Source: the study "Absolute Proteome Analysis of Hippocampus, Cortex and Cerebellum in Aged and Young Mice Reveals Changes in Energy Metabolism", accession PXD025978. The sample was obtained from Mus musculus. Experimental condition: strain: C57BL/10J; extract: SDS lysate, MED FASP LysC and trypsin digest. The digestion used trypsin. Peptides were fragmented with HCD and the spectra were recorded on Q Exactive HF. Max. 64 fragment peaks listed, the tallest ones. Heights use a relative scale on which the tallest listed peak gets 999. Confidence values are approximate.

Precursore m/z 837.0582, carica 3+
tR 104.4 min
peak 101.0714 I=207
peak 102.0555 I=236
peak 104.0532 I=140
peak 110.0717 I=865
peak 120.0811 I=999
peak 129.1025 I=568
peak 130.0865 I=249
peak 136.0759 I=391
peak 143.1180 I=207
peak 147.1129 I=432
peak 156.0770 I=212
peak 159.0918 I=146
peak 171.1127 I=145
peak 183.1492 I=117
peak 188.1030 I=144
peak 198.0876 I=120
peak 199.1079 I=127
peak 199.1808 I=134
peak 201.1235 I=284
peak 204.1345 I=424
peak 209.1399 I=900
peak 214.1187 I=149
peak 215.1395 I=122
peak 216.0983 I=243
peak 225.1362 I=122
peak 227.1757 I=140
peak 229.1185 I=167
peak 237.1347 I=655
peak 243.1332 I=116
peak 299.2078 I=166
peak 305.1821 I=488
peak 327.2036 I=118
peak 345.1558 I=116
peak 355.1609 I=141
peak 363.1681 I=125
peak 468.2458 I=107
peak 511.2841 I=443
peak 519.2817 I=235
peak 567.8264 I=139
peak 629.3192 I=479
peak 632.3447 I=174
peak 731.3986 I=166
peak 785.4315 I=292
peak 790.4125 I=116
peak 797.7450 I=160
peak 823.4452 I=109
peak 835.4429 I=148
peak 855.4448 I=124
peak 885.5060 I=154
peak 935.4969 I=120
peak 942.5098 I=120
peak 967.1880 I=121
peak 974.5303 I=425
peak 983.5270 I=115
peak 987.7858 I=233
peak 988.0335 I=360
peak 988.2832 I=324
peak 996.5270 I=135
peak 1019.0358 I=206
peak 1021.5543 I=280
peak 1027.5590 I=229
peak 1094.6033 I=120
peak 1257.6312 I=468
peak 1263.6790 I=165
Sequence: NTFWDVDGSMVPPEWHRWLH - 60%
Fragment ions:
peak 101.0714 I=207 "n/a"
peak 102.0555 I=236 "immonium E"
peak 104.0532 I=140 "immonium M"
peak 110.0717 I=865 "immonium H"
peak 120.0811 I=999 "immonium F"
peak 129.1025 I=568 "n/a"
peak 130.0865 I=249 "n/a"
peak 136.0759 I=391 "n/a"
peak 143.1180 I=207 "n/a"
peak 147.1129 I=432 "n/a"
peak 156.0770 I=212 "y(1)"
peak 159.0918 I=146 "immonium W"
peak 171.1127 I=145 "n/a"
peak 183.1492 I=117 "n/a"
peak 188.1030 I=144 "a(2)"
peak 198.0876 I=120 "b(2)-H2O"
peak 199.1079 I=127 "n/a"
peak 199.1808 I=134 "n/a"
peak 201.1235 I=284 "n/a"
peak 204.1345 I=424 "n/a"
peak 209.1399 I=900 "n/a"
peak 214.1187 I=149 "n/a"
peak 215.1395 I=122 "n/a"
peak 216.0983 I=243 "b(2)"
peak 225.1362 I=122 "n/a"
peak 227.1757 I=140 "n/a"
peak 229.1185 I=167 "n/a"
peak 237.1347 I=655 "n/a"
peak 243.1332 I=116 "n/a"
peak 299.2078 I=166 "n/a"
peak 305.1821 I=488 "n/a"
peak 327.2036 I=118 "n/a"
peak 345.1558 I=116 "b(3)-H2O"
peak 355.1609 I=141 "n/a"
peak 363.1681 I=125 "b(3)"
peak 468.2458 I=107 "n/a"
peak 511.2841 I=443 "n/a"
peak 519.2817 I=235 "n/a"
peak 567.8264 I=139 "n/a"
peak 629.3192 I=479 "y(9)²⁺"
peak 632.3447 I=174 "n/a"
peak 731.3986 I=166 "n/a"
peak 785.4315 I=292 "n/a"
peak 790.4125 I=116 "n/a"
peak 797.7450 I=160 "n/a"
peak 823.4452 I=109 "n/a"
peak 835.4429 I=148 "n/a"
peak 855.4448 I=124 "n/a"
peak 885.5060 I=154 "n/a"
peak 935.4969 I=120 "n/a"
peak 942.5098 I=120 "n/a"
peak 967.1880 I=121 "n/a"
peak 974.5303 I=425 "n/a"
peak 983.5270 I=115 "n/a"
peak 987.7858 I=233 "n/a"
peak 988.0335 I=360 "n/a"
peak 988.2832 I=324 "n/a"
peak 996.5270 I=135 "n/a"
peak 1019.0358 I=206 "n/a"
peak 1021.5543 I=280 "n/a"
peak 1027.5590 I=229 "n/a"
peak 1094.6033 I=120 "n/a"
peak 1257.6312 I=468 "y(9)"
peak 1263.6790 I=165 "n/a"